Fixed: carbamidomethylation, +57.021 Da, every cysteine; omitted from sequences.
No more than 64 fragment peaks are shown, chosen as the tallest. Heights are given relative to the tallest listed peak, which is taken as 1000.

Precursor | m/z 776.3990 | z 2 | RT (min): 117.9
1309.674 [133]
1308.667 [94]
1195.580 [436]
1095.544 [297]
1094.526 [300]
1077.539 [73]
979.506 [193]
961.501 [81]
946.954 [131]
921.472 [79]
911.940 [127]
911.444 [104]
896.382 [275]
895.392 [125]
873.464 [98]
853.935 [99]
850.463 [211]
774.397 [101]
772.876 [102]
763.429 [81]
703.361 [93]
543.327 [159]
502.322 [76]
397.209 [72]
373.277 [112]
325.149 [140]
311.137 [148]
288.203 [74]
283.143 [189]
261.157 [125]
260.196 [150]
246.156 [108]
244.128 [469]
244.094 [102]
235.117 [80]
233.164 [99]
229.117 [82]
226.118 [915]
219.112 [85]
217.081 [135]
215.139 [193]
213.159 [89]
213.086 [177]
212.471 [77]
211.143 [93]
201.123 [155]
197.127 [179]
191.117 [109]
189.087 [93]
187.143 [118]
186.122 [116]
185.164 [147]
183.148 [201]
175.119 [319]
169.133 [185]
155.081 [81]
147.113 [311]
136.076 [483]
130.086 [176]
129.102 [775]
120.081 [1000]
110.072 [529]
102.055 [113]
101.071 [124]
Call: GSVLTDESFNELLK (prob. 0.99)
Theoretical neutral mass: 1550.7828 Da
Error: +0.4 ppm
Intensity explained: 45%
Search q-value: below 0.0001
Protein: Toll-like receptor 2 (Tlr2, Q9QUN7)
Residues whose order the peaks leave open: G1-V3, F9-N10
Annotated peaks: 102.055: Imm-E, 120.081: Imm-F, 129.102: y(1)-H2O, 130.086: y(1)-NH3, 147.113: y(1), 226.118: b(3)-H2O, 244.128: b(3), 260.196: y(2), 373.277: y(3), 502.322: y(4), 763.429: y(6), 850.463: y(7), 961.501: y(8)-H2O, 979.506: y(8), 1094.526: y(9), 1195.580: y(10), 1308.667: y(11), 1309.674: y(11) isotope

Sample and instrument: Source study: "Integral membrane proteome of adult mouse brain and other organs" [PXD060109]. In terms of species, the sample is from Mus musculus. Recorded for this sample: genotype: wild type; material: spleen; extract: integral membrane fraction (carbonate-extracted); time: adult. Peptides were produced with trypsin as the protease.